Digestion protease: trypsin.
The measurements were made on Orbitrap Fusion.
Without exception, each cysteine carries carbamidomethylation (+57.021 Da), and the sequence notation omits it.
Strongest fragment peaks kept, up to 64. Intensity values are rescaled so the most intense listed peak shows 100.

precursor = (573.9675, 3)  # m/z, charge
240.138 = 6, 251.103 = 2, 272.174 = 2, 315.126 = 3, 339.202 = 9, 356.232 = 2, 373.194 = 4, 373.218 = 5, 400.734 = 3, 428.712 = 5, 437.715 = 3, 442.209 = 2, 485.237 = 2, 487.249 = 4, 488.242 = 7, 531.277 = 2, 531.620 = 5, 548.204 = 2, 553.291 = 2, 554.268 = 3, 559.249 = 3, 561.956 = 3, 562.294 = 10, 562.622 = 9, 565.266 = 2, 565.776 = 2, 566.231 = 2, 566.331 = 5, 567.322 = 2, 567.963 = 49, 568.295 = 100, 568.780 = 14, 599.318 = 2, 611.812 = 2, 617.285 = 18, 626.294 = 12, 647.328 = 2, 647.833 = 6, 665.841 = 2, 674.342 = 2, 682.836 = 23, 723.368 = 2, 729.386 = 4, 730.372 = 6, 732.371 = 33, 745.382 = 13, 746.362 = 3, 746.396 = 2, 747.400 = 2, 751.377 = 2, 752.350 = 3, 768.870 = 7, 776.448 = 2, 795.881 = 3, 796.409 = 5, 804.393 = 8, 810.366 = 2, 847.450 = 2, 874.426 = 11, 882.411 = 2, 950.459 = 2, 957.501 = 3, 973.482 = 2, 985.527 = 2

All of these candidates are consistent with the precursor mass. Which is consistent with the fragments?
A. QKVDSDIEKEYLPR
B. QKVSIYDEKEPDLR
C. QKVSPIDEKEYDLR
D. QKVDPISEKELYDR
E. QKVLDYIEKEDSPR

The answer is QKVLDYIEKEDSPR, option E. The b and y ion matches total 5 for A, 4 for B, 4 for C, 4 for D and 10 for E.

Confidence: 0.98
Matched peaks:
| m/z | ion |
|---|---|
| 272.174 | y_2 |
| 339.202 | b_3-NH3 |
| 356.232 | b_3 |
| 487.249 | y_8 2+ |
| 531.277 | y_13 3+ |
| 566.331 | b_5-H2O |
| 567.963 | precursor-H2O 3+ |
| 568.295 | precursor-NH3 3+ |
| 568.780 | y_9 2+ |
| 617.285 | y_10-H2O 2+ |
| 626.294 | y_10 2+ |
| 682.836 | y_11 2+ |
| 723.368 | y_12-H2O 2+ |
| 729.386 | b_6-H2O |
| 730.372 | b_6-NH3 |
| 732.371 | y_12 2+ |
| 747.400 | b_6 |
| 796.409 | y_13 2+ |
| 973.482 | y_8 |